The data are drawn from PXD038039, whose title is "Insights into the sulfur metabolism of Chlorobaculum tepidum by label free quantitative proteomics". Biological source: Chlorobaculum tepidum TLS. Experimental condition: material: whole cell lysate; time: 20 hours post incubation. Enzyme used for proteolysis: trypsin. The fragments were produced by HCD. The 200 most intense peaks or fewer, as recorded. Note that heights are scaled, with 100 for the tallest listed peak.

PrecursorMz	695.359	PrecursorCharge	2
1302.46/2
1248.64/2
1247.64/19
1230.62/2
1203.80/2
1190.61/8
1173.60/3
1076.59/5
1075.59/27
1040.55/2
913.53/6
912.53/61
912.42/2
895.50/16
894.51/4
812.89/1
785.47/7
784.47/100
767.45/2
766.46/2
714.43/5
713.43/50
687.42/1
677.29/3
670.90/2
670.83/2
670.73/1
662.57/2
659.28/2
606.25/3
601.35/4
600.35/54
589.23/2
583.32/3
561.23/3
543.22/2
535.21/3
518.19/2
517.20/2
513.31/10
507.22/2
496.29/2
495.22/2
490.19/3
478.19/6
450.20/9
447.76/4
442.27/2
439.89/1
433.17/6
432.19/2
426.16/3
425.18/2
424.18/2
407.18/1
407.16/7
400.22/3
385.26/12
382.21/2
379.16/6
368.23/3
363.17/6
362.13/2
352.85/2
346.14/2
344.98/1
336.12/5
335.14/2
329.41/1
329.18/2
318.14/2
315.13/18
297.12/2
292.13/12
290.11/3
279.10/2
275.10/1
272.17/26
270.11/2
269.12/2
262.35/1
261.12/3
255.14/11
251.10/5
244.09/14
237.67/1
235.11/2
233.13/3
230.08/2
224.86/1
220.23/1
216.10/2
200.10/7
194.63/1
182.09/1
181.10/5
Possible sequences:
1. AAGDYQALSQLPR	0.99
Monoisotopic mass: 1388.7048 Da
Share of listed intensity explained: 85%
Cleavages seen: 10 of 12
Protein match: Small ribosomal subunit protein uS14 (rpsN, Q8KAI5)
Protein's organism: Chlorobaculum tepidum
Neutral mass: 1388.703 Da
Annotated peaks:
182.09: b3-H2O
200.10: b3
216.10: SQ internal
244.09: AGD internal
251.10: DY-CO internal
255.14: y2-NH3
272.17: y2
279.10: DY internal
292.13: YQ internal
297.12: b4-H2O
315.13: b4
329.18: LSQ internal
336.12: GDY internal
363.17: YQA internal
368.23: y3-NH3
385.26: y3
400.22: QALS internal
407.16: DYQ internal
442.27: LSQL internal
447.76: y8-H2O 2+
450.20: a5
478.19: b5
496.29: y4-NH3
513.31: y4
583.32: y5-NH3
589.23: b6-NH3
600.35: y5
601.35: y5 M+1
606.25: b6
659.28: b7-H2O
677.29: b7
713.43: y6
714.43: y6 M+1
766.46: y7-H2O
767.45: y7-NH3
784.47: y7
785.47: y7 M+1
894.51: y8-H2O
895.50: y8-NH3
912.53: y8
913.53: y8 M+1
1075.59: y9
1076.59: y9 M+1
1173.60: y10-NH3
1190.61: y10
1230.62: y11-NH3
1247.64: y11
1248.64: y11 M+1